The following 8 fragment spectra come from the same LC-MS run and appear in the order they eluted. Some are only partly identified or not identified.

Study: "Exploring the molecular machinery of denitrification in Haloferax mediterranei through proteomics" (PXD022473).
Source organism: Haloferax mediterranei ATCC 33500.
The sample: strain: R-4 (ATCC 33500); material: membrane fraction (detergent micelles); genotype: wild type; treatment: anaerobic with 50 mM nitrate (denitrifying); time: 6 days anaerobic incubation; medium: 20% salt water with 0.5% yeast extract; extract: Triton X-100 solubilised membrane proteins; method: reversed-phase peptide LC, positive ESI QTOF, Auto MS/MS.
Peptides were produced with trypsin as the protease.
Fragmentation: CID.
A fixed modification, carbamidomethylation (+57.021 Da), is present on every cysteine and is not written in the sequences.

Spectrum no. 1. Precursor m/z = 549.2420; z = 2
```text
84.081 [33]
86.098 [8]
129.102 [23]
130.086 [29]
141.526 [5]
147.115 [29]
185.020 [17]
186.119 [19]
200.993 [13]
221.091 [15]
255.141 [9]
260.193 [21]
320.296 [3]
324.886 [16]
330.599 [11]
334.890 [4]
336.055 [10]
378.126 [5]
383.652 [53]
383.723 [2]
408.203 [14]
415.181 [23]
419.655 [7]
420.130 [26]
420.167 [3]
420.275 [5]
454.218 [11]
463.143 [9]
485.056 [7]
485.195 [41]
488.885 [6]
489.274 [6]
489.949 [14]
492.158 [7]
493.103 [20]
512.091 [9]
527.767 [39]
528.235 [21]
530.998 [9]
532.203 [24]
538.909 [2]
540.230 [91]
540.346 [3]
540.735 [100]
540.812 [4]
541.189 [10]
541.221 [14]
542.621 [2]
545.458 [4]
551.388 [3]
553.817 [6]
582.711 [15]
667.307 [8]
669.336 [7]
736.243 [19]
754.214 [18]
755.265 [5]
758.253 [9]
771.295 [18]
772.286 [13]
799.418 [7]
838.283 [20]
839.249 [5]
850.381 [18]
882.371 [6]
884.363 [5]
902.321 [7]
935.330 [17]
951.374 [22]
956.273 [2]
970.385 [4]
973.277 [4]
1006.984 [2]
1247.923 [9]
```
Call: NVIDENDIK + a calcium ion in place of two protons (+37.947 Da) (site open) (fairly high, 90%)
Precursor neutral mass: 1096.469 Da
Ion assignments: prec-17^2+ (540.74); prec-18^2+ (540.23); K-17 immonium (84.08); y1 (147.12); y1-17 (130.09); y1-18 (129.10); b8 (951.37); y2 (260.19); b7 (838.28); y6 (771.30); int. D(ca)END (512.09); b4-17 (463.14); L/I immonium (86.10); y4 (489.27); y7 (884.36)

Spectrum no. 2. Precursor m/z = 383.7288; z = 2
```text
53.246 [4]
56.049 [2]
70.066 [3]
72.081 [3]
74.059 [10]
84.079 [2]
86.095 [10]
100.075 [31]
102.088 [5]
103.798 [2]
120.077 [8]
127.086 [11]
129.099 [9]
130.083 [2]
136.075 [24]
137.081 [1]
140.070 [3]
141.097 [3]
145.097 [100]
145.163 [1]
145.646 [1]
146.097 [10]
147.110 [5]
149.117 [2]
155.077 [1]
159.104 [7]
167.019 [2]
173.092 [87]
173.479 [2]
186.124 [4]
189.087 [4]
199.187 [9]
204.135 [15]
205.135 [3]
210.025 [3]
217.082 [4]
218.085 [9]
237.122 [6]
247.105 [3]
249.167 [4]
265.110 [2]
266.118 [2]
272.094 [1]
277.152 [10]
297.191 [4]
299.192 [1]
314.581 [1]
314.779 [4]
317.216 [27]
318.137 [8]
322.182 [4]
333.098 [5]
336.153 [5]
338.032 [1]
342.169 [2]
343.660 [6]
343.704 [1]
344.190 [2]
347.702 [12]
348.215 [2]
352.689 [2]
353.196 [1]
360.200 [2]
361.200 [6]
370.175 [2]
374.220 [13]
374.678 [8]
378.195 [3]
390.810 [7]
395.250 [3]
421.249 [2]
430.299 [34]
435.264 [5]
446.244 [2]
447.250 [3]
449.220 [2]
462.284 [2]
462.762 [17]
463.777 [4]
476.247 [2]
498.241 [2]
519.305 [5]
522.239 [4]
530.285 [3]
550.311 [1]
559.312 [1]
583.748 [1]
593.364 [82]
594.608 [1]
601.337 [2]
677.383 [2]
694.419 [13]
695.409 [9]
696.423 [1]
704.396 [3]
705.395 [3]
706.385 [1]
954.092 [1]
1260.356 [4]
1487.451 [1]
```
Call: ATYLLGK with an M+1 precursor (high, 99%)
Chemical formula: C36H60N8O10; Precursor neutral mass: 765.443 Da (M+1 peak)
Ion assignments: a2 (145.10); b2 (173.09); y5 (593.36); y4 (430.30); y3 (317.22); Y immonium (136.08); y2 (204.14); prec-18^2+ (374.22); y6 (694.42); L/I immonium (86.10); int. YL (277.15); T immonium (74.06); b3 (336.15); y1 (147.11); y2-18 (186.12); y5^2+ (297.19); b6-18 (601.34); y6-17 (677.38)

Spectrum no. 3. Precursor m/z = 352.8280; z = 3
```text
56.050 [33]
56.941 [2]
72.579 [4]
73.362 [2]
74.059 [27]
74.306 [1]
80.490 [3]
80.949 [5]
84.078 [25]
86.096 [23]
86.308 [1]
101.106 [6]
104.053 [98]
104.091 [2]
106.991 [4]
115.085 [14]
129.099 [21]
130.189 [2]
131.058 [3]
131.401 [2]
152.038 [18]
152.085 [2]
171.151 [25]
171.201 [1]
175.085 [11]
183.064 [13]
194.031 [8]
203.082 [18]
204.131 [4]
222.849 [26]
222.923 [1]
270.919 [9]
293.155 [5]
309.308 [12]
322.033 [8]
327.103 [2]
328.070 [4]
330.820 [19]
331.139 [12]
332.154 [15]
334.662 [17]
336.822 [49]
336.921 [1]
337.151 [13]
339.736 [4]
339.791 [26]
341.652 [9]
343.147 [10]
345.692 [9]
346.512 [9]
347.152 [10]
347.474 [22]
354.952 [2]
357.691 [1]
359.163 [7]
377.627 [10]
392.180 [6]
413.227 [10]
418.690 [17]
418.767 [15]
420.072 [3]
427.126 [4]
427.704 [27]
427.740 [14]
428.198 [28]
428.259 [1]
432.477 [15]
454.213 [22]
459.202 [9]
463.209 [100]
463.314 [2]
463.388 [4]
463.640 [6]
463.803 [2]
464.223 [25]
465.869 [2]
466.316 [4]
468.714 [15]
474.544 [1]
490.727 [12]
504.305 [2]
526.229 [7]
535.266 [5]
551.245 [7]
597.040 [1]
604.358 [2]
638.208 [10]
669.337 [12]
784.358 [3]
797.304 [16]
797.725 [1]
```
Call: no reliable match
Precursor neutral mass: 1055.462 Da

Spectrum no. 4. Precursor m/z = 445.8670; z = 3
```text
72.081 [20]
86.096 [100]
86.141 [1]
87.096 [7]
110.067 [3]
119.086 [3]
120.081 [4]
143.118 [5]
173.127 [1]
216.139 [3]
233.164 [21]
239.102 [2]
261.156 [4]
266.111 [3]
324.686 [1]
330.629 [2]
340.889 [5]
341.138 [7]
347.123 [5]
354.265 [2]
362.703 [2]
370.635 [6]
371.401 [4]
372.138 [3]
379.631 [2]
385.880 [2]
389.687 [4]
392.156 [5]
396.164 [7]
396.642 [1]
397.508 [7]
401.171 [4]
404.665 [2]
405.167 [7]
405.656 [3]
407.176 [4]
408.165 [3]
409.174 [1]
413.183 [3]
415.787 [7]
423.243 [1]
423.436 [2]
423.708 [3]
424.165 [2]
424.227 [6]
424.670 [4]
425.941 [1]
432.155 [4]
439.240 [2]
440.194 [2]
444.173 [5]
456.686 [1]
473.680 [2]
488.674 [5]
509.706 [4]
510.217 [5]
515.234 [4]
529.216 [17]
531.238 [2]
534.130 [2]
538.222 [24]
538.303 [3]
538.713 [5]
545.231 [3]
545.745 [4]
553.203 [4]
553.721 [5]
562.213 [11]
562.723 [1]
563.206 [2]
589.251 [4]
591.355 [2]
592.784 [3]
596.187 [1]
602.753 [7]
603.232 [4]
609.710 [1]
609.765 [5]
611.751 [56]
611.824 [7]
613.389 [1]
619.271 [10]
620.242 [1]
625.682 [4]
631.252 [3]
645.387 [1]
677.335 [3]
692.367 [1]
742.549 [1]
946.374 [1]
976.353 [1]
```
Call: no confident match
Precursor neutral mass: 1334.579 Da

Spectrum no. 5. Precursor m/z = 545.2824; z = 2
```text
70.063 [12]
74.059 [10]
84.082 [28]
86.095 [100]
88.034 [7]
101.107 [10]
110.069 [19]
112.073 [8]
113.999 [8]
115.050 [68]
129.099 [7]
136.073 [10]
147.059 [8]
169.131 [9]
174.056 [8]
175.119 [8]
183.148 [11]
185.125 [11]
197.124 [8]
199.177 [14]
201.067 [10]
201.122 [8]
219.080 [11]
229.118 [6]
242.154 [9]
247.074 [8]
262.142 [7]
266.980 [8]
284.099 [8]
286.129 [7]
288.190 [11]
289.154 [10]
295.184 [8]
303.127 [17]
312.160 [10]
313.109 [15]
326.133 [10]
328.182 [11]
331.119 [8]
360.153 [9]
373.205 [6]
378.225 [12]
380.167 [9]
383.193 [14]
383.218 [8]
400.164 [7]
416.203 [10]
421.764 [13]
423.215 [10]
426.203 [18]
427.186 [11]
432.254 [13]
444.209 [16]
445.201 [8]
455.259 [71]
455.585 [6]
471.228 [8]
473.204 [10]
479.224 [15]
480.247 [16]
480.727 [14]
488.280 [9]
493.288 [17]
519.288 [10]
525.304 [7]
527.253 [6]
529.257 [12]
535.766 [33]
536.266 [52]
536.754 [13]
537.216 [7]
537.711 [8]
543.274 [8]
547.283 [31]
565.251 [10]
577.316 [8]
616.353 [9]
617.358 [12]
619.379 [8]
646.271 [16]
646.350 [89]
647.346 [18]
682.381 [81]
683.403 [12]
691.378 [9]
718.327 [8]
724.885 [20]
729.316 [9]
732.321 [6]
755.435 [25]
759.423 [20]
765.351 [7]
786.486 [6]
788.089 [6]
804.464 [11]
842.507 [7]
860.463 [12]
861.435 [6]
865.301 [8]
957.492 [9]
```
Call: (carb)-ADTIVDAVSR (fairly high, 85%); else something unlisted (very low, 15%)
Chemical formula: C44H76N14O18; Precursor neutral mass: 1088.550 Da
Ion assignments: L/I immonium (86.10); y6 (646.35); b1 (115.05); prec-18^2+ (536.27); y5 (547.28); y7 (759.42); b4-18 (426.20); a3 (303.13); b4 (444.21); b3-18 (313.11); y4 (432.25); int. IVD (328.18); T immonium (74.06); y9-18 (957.49); b5 (543.27); y1 (175.12); b3 (331.12)

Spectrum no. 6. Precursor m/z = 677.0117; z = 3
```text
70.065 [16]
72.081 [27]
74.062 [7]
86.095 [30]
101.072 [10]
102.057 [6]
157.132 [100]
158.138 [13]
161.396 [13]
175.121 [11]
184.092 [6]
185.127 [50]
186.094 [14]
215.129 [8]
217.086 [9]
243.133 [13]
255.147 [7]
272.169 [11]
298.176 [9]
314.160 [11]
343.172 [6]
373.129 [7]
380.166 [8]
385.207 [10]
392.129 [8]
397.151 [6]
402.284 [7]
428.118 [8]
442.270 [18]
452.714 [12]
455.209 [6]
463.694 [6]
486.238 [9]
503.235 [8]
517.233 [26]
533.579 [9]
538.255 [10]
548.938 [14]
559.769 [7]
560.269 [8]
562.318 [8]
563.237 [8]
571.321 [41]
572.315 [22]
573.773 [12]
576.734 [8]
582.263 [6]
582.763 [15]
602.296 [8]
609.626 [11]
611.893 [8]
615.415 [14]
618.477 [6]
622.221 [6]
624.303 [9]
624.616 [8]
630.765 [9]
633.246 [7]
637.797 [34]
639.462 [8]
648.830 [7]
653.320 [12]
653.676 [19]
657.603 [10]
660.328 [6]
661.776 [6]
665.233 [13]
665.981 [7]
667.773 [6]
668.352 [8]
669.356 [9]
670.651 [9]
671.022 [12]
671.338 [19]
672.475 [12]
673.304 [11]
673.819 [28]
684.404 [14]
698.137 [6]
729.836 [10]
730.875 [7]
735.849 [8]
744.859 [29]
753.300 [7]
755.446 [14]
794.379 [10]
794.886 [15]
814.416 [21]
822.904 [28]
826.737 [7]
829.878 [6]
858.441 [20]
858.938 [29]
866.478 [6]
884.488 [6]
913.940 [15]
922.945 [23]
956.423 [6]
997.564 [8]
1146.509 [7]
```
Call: ALEAGVPVEEIQAIEAVPR + a calcium ion in place of two protons (+37.947 Da) (site open) (fairly high, 90%)
Precursor neutral mass: 2028.013 Da
Ion assignments: a2 (157.13); b2 (185.13); y5 (571.32); y11-18^2+ (637.80); L/I immonium (86.10); y16^2+ iso1 (858.94); y13^2+ (744.86); y15^2+ (822.90); V immonium (72.08); y17^2+ (922.95); y15-17^2+ (814.42); y16^2+ (858.44); prec-17^3+ (671.34); y4 (442.27); P immonium (70.07); y17-18^2+ (913.94); y7 (755.45); y6 (684.40); int. LE (243.13); prec-18^3+ (671.02); y2 (272.17); y1 (175.12); b4 (385.21); Q immonium (101.07); y13-18^2+ (735.85); b11 (1146.51); y2-17 (255.15); y8-17 (866.48)

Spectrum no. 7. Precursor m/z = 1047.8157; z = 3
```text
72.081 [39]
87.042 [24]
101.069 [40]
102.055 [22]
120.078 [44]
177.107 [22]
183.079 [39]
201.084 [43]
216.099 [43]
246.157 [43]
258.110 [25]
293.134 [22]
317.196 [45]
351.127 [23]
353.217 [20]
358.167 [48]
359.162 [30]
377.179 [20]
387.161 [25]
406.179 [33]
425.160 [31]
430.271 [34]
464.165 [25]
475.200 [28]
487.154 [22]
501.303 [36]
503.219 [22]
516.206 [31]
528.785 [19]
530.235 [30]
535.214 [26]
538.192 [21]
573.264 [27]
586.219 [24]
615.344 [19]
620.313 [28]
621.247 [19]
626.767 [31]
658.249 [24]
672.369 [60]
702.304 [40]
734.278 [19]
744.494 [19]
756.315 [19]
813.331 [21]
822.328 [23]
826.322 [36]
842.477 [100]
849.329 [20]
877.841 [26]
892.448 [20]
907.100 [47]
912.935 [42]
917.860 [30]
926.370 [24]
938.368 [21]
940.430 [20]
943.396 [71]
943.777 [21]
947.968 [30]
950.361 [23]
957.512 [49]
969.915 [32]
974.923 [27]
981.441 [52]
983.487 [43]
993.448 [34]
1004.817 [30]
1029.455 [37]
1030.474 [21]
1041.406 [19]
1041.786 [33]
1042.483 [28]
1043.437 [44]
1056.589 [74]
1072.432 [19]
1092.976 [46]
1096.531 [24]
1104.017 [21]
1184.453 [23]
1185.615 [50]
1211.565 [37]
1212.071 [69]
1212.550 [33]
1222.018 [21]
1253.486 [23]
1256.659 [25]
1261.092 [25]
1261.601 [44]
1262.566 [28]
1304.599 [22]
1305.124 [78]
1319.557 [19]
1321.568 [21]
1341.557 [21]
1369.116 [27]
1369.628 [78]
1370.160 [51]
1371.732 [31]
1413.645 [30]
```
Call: EAGFESVDDVQAASQSELAEVDGIGNALAAR + a sodium ion in place of a proton (+21.982 Da) (site open) (fairly high, 90%)
Precursor neutral mass: 3140.425 Da
Ion assignments: y9 (842.48); y27^2+ iso1 (1369.63); y11 (1056.59); y24^2+ iso1 (1212.07); y7 (672.37); y12 (1185.62); y10 (957.51); int. QAAS (358.17); y3 (317.20); F immonium (120.08); y25^2+ iso1 (1261.60); y2 (246.16); b2 (201.08); b7-18 (702.30); Q immonium (101.07); V immonium (72.08); b2-18 (183.08); y24^2+ (1211.57); y5 (501.30); y4 (430.27); b5-18 (516.21); y13-17^2+ (620.31); y27^2+ (1369.12); b3 (258.11); y13 (1256.66); b4-18 (387.16); y25^2+ (1261.09); y22^2+ (1096.53); b9 (950.36); y26^2+ (1304.60); a1 (102.06); b6 (621.25); y11^2+ (528.79); b13 (1319.56); y6 (615.34)

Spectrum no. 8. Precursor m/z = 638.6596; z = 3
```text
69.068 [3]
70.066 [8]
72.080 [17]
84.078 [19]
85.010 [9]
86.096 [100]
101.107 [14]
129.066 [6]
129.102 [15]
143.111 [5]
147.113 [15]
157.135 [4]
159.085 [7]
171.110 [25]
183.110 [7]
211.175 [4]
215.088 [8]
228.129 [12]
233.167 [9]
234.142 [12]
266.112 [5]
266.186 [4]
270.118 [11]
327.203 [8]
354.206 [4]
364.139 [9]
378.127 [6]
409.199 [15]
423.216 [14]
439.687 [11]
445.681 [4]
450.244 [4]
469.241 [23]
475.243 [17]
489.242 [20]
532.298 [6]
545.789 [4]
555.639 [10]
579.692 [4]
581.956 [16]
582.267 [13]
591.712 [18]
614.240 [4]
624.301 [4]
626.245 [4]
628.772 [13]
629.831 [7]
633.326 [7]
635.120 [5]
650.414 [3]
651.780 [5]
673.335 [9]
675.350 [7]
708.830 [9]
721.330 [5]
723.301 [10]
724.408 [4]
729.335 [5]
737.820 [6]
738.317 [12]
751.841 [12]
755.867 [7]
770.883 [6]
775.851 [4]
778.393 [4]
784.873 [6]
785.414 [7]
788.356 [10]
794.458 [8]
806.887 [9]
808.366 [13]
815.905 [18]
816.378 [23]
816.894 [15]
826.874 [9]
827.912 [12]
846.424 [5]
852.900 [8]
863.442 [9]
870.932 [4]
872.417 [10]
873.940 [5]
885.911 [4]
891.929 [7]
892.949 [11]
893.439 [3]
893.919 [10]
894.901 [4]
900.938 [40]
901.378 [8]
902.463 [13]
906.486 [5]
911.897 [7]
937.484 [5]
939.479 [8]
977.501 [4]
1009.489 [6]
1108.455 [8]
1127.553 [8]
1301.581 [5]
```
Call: LGIGVELTGVPFNTMLSK and a calcium ion in place of two protons (+37.947 Da), position not fixed by the fragments (very low, 25%); else something unlisted (medium, 75%)
Precursor neutral mass: 1912.957 Da
Ion assignments: L/I immonium (86.10); y17^2+ (900.94); b2 (171.11); y8^2+ (469.24); y15^2+ (815.91); V immonium (72.08); y16^3+ (581.96); y1 (147.11); y1-18 (129.10); K immonium (101.11); y2 (234.14); y16-18^2+ (863.44); y15-18^2+ (806.89); int. GIGV (327.20); P immonium (70.07); y17-18^2+ (891.93); y6-18 (675.35); y13-17^2+ (729.34); y8 (937.48); b3-18 (266.19); b10 (977.50); y14-18^2+ (778.39)